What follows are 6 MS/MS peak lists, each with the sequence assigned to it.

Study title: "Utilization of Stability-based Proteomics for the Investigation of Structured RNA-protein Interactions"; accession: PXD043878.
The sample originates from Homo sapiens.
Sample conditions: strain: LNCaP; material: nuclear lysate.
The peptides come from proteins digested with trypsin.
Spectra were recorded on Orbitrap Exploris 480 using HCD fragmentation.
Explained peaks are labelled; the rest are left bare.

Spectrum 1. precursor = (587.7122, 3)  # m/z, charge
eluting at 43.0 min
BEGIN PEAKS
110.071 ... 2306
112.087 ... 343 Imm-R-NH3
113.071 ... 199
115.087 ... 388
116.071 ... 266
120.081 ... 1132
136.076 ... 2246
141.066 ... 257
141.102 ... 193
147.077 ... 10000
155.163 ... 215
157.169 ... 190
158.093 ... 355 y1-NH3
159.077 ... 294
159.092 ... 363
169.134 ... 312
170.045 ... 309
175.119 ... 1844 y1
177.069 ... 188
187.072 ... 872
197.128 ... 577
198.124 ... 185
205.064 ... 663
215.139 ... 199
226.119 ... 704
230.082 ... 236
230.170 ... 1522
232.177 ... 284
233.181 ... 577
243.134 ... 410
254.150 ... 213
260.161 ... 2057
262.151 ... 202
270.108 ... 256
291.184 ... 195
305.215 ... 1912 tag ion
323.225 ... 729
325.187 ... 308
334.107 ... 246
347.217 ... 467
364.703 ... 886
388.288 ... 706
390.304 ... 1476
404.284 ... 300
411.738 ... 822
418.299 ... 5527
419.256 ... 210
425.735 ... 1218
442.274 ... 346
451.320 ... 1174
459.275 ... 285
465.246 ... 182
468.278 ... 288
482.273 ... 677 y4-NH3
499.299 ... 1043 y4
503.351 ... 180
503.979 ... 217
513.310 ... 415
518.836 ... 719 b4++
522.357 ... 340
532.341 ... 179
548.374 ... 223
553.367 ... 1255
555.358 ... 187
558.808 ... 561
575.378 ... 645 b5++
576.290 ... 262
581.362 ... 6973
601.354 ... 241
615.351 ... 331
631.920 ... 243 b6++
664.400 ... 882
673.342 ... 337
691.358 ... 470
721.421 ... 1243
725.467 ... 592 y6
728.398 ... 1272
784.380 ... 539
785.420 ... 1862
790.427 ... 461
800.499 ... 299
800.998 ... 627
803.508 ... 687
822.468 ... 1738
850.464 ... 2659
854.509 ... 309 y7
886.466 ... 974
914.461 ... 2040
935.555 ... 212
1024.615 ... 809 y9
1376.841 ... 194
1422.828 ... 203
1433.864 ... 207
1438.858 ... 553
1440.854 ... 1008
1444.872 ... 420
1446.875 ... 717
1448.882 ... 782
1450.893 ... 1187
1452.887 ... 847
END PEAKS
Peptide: [TMTpro]-K[TMTpro]GIELIPQVR (fairly high, 90%)
PTMs: a TMTpro tag on the N-terminus and a TMTpro tag on K1
Matched intensity: 11%
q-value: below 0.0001

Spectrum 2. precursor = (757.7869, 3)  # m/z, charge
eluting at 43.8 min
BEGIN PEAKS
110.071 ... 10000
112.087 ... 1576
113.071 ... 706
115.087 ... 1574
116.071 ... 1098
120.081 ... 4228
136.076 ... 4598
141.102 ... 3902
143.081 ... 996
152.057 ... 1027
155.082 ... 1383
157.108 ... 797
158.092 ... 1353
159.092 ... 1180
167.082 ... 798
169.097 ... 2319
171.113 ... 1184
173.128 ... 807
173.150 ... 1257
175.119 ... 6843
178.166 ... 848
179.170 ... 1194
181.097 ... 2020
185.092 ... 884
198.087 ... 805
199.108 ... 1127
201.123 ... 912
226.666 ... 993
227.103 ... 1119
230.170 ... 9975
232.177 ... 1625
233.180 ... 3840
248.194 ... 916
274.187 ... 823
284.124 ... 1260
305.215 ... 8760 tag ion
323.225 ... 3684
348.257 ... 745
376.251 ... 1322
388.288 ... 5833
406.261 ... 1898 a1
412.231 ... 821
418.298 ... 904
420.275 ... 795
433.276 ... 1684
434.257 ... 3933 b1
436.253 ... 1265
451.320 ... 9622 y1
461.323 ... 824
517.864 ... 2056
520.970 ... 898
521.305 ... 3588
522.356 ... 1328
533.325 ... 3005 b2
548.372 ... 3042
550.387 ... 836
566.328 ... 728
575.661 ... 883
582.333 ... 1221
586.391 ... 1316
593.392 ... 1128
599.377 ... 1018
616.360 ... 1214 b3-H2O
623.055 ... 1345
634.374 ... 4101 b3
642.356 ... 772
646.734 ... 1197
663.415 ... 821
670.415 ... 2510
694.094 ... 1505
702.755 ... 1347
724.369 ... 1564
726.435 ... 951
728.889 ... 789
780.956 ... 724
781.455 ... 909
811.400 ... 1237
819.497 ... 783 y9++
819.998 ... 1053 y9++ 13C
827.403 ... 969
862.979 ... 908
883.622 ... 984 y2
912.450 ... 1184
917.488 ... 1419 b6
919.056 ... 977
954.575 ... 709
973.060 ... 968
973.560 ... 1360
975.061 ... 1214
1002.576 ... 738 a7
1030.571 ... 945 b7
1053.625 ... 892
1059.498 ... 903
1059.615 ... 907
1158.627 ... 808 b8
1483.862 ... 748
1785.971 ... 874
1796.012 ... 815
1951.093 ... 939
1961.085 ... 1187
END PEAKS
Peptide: [TMTpro]-EVTPEGLQMVK[TMTpro]K[TMTpro] (high, 99%)
PTMs: a TMTpro tag on the N-terminus, a TMTpro tag on K11 and a TMTpro tag on K12
Matched intensity: 22%
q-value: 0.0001

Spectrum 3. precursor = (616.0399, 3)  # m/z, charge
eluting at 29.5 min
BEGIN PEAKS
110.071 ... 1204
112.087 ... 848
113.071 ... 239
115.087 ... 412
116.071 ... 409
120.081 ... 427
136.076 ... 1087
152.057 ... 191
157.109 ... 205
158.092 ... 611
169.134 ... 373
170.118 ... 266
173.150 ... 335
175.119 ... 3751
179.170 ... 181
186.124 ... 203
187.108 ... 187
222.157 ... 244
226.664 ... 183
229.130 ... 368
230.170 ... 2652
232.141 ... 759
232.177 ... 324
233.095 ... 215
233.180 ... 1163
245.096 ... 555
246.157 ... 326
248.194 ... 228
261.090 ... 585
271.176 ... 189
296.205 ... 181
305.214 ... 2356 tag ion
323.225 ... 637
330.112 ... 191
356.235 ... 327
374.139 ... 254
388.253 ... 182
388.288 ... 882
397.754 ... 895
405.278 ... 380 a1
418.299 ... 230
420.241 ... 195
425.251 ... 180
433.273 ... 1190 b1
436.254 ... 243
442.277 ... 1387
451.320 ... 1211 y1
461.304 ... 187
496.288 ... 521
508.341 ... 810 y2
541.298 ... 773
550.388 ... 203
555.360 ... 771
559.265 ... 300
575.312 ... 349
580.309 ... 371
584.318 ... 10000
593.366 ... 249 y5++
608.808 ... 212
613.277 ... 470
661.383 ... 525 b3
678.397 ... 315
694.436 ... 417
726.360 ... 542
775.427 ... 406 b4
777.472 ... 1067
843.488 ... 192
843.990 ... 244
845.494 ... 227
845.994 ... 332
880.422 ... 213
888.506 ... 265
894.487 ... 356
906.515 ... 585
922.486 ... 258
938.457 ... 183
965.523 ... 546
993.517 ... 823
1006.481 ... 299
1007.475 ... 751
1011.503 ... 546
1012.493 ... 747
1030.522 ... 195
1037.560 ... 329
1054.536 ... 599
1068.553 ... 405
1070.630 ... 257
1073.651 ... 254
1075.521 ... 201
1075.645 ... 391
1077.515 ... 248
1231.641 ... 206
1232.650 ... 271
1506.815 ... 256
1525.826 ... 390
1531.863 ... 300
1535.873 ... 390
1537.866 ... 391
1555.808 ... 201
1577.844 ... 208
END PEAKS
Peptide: [TMTpro]-QIDNMK[TMTpro]GK[TMTpro] (fairly high, 90%)
PTMs: a TMTpro tag on the N-terminus, a TMTpro tag on K6 and a TMTpro tag on K8
Matched intensity: 12%
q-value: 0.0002

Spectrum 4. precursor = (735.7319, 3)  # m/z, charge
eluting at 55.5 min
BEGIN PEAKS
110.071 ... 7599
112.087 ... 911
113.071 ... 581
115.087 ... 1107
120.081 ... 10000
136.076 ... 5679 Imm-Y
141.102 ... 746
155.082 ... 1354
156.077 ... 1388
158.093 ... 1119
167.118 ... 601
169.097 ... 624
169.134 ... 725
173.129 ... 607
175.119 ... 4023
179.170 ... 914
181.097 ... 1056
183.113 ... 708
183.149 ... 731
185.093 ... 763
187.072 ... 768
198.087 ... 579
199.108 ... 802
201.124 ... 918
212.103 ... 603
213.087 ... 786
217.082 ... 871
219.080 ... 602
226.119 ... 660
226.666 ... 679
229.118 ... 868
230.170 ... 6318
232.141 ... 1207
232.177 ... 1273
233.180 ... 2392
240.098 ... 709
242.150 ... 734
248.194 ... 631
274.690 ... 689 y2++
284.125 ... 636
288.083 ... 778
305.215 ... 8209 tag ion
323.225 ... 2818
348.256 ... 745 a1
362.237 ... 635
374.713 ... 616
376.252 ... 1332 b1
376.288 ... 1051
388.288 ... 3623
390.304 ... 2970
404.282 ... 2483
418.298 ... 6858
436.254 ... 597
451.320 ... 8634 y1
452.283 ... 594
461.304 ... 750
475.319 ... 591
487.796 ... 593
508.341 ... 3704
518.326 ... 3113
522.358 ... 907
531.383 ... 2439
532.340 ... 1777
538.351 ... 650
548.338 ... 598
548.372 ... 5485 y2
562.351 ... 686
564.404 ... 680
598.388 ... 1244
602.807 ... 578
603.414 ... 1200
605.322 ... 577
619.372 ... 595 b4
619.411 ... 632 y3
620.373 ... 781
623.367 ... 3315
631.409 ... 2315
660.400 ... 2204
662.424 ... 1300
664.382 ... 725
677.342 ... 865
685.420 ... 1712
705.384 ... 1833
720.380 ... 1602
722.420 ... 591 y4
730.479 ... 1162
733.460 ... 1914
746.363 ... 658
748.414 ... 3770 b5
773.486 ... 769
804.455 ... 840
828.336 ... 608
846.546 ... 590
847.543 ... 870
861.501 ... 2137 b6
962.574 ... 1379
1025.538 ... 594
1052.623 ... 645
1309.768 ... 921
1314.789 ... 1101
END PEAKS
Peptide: [TMTpro]-AGSVELLGAM[Oxidation]AYCAPK[TMTpro] (high, 99%)
PTMs: a TMTpro tag on the N-terminus, oxidation on M10 and a TMTpro tag on K16
Matched intensity: 23%
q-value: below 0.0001

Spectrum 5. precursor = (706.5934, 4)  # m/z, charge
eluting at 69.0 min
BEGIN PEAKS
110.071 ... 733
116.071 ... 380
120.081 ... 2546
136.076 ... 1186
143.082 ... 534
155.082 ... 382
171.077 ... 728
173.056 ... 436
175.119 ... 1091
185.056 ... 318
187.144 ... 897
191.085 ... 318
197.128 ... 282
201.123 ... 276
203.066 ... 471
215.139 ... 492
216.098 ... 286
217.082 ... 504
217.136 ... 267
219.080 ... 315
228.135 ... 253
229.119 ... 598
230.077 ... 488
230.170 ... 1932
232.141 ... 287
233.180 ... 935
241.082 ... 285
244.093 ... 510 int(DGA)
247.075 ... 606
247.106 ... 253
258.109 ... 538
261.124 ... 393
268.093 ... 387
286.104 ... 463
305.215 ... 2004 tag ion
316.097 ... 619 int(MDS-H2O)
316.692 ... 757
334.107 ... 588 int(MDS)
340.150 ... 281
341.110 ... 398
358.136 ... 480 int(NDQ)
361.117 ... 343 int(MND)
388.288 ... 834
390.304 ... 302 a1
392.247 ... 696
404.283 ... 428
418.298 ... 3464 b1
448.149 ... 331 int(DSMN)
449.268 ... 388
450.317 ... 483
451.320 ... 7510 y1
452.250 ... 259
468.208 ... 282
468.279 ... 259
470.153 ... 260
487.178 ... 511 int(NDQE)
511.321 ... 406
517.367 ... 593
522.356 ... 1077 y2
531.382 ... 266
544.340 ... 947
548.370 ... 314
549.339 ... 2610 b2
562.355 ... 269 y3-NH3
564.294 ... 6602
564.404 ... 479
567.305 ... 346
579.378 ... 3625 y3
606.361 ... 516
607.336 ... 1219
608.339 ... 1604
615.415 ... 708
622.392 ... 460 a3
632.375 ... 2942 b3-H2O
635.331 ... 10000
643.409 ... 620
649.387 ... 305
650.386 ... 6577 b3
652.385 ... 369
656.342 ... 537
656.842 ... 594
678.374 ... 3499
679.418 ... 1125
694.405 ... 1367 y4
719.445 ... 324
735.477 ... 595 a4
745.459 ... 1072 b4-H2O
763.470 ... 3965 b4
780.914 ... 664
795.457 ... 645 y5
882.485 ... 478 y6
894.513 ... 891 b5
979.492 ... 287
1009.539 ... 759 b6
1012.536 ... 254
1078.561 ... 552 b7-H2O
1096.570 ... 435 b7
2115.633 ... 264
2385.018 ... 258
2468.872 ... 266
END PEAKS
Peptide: [TMTpro]-LMTIMDSMNDQELDSTDGAK[TMTpro] (high, 99%)
PTMs: a TMTpro tag on the N-terminus and a TMTpro tag on K20
Matched intensity: 43%
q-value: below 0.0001

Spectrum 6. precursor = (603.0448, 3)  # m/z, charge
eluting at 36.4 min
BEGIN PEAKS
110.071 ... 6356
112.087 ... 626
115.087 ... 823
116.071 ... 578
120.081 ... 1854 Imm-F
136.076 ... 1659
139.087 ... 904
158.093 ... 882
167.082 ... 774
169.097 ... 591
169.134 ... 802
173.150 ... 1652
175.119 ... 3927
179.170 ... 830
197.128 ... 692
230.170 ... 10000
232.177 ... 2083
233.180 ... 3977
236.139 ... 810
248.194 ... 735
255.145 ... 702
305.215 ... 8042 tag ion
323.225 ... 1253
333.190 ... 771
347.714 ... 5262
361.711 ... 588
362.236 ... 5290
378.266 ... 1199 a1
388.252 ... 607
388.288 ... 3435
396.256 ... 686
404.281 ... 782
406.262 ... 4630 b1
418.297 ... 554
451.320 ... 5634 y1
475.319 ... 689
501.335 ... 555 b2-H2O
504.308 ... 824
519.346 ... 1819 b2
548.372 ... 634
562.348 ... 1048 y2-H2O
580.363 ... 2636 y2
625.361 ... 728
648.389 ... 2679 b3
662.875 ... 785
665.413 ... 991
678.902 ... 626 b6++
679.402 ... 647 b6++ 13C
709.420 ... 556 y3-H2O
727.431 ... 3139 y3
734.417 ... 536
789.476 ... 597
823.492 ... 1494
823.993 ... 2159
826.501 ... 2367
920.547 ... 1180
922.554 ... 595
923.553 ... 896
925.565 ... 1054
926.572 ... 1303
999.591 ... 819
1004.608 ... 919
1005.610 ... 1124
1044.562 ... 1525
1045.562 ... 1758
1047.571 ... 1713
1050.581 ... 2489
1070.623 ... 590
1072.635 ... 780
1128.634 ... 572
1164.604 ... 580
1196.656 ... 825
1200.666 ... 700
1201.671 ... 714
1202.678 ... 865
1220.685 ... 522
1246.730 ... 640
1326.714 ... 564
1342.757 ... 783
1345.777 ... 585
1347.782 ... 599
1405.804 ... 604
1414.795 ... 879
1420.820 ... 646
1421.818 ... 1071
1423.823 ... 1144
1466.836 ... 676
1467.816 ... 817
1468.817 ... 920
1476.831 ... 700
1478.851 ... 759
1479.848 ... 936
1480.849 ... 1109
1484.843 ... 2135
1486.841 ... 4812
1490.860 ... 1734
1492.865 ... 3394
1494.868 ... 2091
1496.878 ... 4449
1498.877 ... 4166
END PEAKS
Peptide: [TMTpro]-TIEK[TMTpro]FEK[TMTpro] (high, 99%)
PTMs: a TMTpro tag on the N-terminus, a TMTpro tag on K4 and a TMTpro tag on K7
Matched intensity: 21%
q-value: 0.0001